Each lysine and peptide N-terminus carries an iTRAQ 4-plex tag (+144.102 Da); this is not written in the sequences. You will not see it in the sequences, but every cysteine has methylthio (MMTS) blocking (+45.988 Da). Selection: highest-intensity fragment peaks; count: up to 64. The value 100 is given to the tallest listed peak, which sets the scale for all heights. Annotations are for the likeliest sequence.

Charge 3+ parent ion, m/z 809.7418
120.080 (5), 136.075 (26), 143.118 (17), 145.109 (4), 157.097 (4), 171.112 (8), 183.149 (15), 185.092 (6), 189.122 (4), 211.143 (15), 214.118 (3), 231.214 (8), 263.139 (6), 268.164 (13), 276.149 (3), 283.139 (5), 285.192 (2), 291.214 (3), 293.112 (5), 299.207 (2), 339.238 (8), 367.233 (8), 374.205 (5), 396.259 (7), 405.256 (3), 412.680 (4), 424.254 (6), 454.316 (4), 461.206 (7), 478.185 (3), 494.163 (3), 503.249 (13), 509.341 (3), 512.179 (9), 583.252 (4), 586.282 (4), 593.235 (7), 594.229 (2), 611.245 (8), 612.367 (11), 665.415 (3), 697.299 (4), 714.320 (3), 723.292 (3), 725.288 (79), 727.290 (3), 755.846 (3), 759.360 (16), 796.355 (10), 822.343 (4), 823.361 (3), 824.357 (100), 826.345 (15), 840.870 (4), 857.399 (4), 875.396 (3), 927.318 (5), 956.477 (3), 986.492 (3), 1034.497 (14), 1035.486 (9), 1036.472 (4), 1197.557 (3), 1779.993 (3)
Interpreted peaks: {"189.122": "y(2)", "612.367": "y(7)", "276.149": "b(1)", "512.179": "b(3)", "611.245": "b(4)", "725.288": "b(5)", "824.357": "b(6)", "1034.497": "b(8)", "1197.557": "b(9)", "171.112": "y(2)-H2O", "494.163": "b(3)-H2O", "593.235": "b(4)-H2O", "583.252": "a(4)", "157.097": "internal GV", "183.149": "internal PL-CO", "211.143": "internal PL", "214.118": "internal VN", "268.164": "internal PLG", "293.112": "internal YE", "367.233": "internal VPLG", "374.205": "internal PLY", "424.254": "internal NVPL", "503.249": "internal PLYE", "136.075": "Y immonium", "145.109": "intact tag"}
Possible sequences: {"MCSVNVPLYETTTSVPLGVGIG": "90%"}
PTMs: only the fixed ones; Monoisotopic mass: 2426.2017 Da; Precursor error: +0.8 ppm; Share of listed intensity explained: 64%; Bond coverage: 9 of 21; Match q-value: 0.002; Observed mass: 2426.204 Da; Order taken from the database: C2-S3, P7-L8, E10-V15, P16-G20, I21-G22

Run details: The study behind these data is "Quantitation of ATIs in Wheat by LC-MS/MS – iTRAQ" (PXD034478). Species in the dataset: Triticum aestivum and Triticum turgidum subsp. durum. The sample: material: wholemeal flour (grain); extract: total extractable protein (50% 1-propanol, Tris-HCl, DTT), tryptic peptides; itraq mix: control cultivar (114, 116) and ATI-silenced line (115, 117). Proteins were cut into peptides with trypsin. The peptides were measured on Q Exactive HF.